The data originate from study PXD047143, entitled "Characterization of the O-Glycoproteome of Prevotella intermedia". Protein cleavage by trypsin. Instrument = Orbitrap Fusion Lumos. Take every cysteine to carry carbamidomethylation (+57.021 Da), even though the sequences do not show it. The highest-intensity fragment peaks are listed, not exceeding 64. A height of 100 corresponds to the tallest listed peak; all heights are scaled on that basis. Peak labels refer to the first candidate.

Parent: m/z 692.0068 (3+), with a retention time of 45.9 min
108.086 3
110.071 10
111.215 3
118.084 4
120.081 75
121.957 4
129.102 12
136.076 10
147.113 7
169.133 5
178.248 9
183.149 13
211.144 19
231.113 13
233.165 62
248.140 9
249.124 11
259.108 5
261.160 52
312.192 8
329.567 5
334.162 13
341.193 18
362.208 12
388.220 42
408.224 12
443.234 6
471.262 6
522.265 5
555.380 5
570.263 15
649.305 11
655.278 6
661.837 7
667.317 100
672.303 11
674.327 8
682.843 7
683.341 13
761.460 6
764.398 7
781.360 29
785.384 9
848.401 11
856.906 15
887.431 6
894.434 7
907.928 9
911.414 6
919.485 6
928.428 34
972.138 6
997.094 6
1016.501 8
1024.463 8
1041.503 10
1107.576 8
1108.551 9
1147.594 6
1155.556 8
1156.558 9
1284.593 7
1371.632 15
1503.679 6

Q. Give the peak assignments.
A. 147.11 y1 +K, 341.19 y3 +HG, 570.26 y6 +GGD, 667.32 y7 +P, 334.16 y7++, 781.36 y8 +N, 928.43 y9 +F, 1041.50 y10 +I, 1155.56 y11 +N, 1284.59 y12 +E, 1371.63 y13 +S, 856.91 y16++ +PLM, 261.16 b2 +FL, 362.21 b3 +T, 129.10 y1-H2O, 649.31 y7-H2O, 848.40 y16-NH3++, 233.17 a2, 183.15 int(PL-CO), 211.14 int(PL), 312.19 int(LTP), 443.23 int(TPLM), 672.30 int(PLMSEN), 110.07 immonium H, 120.08 immonium F, 1156.56 y11 iso1

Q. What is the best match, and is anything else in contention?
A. FLTPLMSENIFNPGGDHGK (99%)

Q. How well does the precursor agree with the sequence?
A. With a calculated m/z of 692.0069, the error comes to -0.2 ppm.

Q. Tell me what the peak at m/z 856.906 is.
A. The ion observed at m/z 856.906 is y16++. It represents the last 16 residues (PLMSENIFNPGGDHGK), charge 2+.

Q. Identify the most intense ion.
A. Identity of m/z 667.317: y7 - the last 7 residues (PGGDHGK), charge 1+.

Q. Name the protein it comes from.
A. FtsK/SpoIIIE family cell division protein (PIOMA14_II_0668, A0A0T7APX3), residues 162 to 180; number of other genes with the same peptide: 12.